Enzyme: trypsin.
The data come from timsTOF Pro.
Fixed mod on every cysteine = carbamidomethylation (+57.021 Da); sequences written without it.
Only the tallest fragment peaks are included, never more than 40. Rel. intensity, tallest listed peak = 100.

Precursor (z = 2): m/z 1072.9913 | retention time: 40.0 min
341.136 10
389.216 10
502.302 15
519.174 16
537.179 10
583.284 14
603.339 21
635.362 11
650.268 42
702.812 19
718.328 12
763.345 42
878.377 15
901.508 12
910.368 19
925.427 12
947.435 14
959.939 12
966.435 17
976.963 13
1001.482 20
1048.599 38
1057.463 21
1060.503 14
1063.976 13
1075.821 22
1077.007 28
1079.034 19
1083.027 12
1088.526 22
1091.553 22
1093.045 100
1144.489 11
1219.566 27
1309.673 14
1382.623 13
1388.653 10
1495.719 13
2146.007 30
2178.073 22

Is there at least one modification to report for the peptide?
Nope.

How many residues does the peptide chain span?
18 residues.

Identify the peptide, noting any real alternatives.
EYDEIIYMSPDGETLNQK
How sure: 99%

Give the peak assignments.
y3	389.216
y4	502.302
y5	603.339
y9	1001.482
y10	1088.526
y11	1219.566
y12	1382.623
y13	1495.719
b4	537.179
b5	650.268
b6	763.345
b8	1057.463
b9	1144.489
b4-H2O	519.174
precursor-H2O(2+)	1063.976